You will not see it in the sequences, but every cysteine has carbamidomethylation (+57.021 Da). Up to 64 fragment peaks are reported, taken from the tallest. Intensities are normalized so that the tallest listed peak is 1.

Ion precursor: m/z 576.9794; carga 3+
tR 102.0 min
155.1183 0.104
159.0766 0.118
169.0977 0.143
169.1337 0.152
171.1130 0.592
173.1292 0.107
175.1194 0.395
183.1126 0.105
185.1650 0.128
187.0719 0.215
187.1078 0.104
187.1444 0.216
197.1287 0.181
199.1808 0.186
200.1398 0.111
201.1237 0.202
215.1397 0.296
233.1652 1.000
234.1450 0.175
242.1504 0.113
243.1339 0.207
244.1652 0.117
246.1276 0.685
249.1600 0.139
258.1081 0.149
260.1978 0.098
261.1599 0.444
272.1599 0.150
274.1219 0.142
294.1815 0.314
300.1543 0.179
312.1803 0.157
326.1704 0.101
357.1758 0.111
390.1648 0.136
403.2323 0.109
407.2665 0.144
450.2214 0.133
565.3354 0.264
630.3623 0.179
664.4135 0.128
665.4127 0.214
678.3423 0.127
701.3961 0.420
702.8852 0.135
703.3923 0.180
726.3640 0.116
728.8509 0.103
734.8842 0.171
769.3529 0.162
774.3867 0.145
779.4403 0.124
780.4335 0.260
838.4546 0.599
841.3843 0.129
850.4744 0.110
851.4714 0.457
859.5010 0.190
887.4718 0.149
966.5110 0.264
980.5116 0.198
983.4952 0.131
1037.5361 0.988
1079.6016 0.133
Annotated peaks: 175.12 y1 +R, 403.23 y3 +VE, 630.36 y5 +NL, 701.40 y6 +A, 838.45 y7 +H, 966.51 y8 +Q, 1079.60 y9 +L, 678.34 y11(2+) +EM(ox), 734.88 y12(2+) +L, 261.16 b2 +LF, 702.89 y12-64(2+), 726.36 y12-17(2+), 233.17 a2, 703.39 y12-64(2+) 13C
Candidates:
* LFLEM(ox)LQHANLVER (prob. 99%)
Modifications: oxidation on M5 | Formula: C77H125N21O22S | Calculated monoisotopic mass: 1727.9029 Da | Precursor mass error: +7.8 ppm | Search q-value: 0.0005 | Neutral mass: 1727.916 Da | Order taken from the database: L1-F2, E4-M5, N10-L11, V12-E13

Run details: Proteins were cut into peptides with trypsin. Instrument for these spectra: Q Exactive.